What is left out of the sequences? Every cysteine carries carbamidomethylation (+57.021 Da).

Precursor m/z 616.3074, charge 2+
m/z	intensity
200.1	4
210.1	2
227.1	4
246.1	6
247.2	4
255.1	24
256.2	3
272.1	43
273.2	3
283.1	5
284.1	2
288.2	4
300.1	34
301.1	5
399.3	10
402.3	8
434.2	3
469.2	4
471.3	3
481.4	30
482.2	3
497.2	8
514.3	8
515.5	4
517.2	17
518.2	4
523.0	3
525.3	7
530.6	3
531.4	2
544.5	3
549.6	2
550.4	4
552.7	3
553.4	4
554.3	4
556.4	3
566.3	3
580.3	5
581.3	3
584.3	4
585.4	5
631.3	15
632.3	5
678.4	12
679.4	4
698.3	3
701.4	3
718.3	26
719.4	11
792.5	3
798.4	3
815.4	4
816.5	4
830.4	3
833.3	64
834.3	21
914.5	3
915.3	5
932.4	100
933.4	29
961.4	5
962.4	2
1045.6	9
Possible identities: {"WLVDSNN[Deamidated]NIR": "95%"}
Mass error: +0.8 ppm; Share of listed intensity explained: 67%; Cleavages seen: 8 of 9; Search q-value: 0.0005; Organism: Mesomycoplasma hyopneumoniae; Observed mass: 1230.600 Da; Order not fixed by the main ion series: I9-R10
Ions assigned:
mz,ion
272.1,a2+
288.2,y2+
300.1,b2+
399.3,b3+
402.3,y3+
514.3,b4+
517.2,y4+
518.2,y4+ 13C
631.3,y5+
632.3,y5+ 13C
698.3,b6-NH3+
718.3,y6+
719.4,y6+ 13C
815.4,y7-H2O+
830.4,b7+
833.3,y7+
834.3,y7+ 13C
914.5,y8-H2O+
915.3,y8-NH3+
932.4,y8+
933.4,y8+ 13C
1045.6,y9+

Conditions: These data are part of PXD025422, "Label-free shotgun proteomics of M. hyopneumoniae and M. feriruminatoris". Species in the dataset: Mesomycoplasma hyopneumoniae 232 and Mycoplasma feriruminatoris. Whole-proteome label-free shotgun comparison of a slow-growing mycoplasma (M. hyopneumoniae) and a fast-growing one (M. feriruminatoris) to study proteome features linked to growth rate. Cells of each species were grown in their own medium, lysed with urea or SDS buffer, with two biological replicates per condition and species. Recorded for this sample: strain: 232; material: cells; medium: Hayflick medium without glucose with 0.5% sodium pyruvate; time: 48 h growth. The protease here was trypsin. For these measurements the instrument was LTQ Orbitrap Velos and fragmentation was done by CID. The fragment scans are low resolution (about ±0.5 m/z).